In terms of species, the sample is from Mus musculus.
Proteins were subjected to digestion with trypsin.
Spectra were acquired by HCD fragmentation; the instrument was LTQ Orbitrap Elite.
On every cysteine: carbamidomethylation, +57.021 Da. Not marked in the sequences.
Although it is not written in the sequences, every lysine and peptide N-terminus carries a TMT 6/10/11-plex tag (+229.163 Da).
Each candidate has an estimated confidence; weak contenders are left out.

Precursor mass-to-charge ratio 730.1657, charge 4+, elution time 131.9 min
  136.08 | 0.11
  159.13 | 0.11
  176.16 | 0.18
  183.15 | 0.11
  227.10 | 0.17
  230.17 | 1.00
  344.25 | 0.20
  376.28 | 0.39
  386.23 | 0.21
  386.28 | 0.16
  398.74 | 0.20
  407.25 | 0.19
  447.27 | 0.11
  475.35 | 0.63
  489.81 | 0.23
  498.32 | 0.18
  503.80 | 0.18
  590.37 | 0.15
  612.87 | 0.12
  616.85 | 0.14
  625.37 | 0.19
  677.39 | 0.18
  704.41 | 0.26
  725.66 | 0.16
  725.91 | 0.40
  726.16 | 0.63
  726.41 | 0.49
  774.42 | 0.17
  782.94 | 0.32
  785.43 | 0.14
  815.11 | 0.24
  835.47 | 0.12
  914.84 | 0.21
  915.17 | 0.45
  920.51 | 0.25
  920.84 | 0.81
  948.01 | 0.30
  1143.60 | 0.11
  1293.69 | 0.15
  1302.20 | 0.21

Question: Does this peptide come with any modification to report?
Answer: Nope.

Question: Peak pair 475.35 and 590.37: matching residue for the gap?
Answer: The gap comes to 115.02. The residue that fits is aspartate (D), residue mass 115.03.

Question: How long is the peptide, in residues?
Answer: Peptide length = 19 residues.

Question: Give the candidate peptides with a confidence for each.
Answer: RSPSRPLPEVTDEYKNDVK
Certainty: secure

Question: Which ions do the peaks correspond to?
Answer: 136.08 [immonium Y], 227.10 [int(PE)], 230.17 [whole tag], 376.28 [y1], 398.74 [b5-NH3 2+], 407.25 [b5 2+], 447.27 [b6-NH3 2+], 475.35 [y2], 503.80 [b7-NH3 2+], 590.37 [y3], 612.87 [y6 2+], 616.85 [b9-NH3 2+], 625.37 [b9 2+], 677.39 [y7 2+], 704.41 [y4], 725.66 [p-H2O 4+], 725.91 [p-NH3 4+], 726.16 [p-NH3 4+ M+1], 726.41 [p-NH3 4+ M+2], 774.42 [b12-NH3 2+], 782.94 [b12 2+], 785.43 [y9 2+], 815.11 [b17 3+], 948.01 [y12 2+]

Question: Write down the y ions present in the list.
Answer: y1, y2, y3, y4, y6, y7, y9 and y12.